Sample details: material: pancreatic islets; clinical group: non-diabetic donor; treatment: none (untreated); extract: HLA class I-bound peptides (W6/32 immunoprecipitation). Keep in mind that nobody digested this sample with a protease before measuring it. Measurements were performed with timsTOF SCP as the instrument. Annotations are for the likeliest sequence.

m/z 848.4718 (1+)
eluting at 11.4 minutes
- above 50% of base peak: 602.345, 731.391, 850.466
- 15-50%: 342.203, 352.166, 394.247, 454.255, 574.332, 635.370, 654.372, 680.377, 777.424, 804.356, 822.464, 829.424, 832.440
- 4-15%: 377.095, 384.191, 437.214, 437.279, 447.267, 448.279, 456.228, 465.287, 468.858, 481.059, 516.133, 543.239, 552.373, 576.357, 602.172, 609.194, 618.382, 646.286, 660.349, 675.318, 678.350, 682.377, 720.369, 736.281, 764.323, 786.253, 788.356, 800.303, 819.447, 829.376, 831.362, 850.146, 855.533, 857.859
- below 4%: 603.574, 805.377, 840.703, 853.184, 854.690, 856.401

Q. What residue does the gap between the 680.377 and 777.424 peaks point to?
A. It works out to 97.047, which fits proline (P) (residue mass 97.053).

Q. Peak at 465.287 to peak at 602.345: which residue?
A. The step is 137.058; histidine (H) has residue mass 137.059 and matches it.

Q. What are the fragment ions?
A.
384.191  y3
394.247  b4
437.214  y4-H2O
465.287  b5
602.345  b6
660.349  internal PPKAHE
680.377  y6
731.391  b7
777.424  y7

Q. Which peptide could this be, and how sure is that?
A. APPKAHEV - 99%

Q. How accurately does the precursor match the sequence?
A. The m/z should be 848.4625 in theory, so the error is +11.0 ppm.

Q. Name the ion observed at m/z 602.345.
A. The m/z 602.345 peak is b6, meaning the first 6 residues (APPKAH), charge 1+.

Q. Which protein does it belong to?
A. Alcohol dehydrogenase 1A (ADH1A, P07327), residues 30 to 37; the same sequence is also encoded elsewhere (other genes: 3).

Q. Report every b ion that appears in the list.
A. b4, b5, b6 and b7.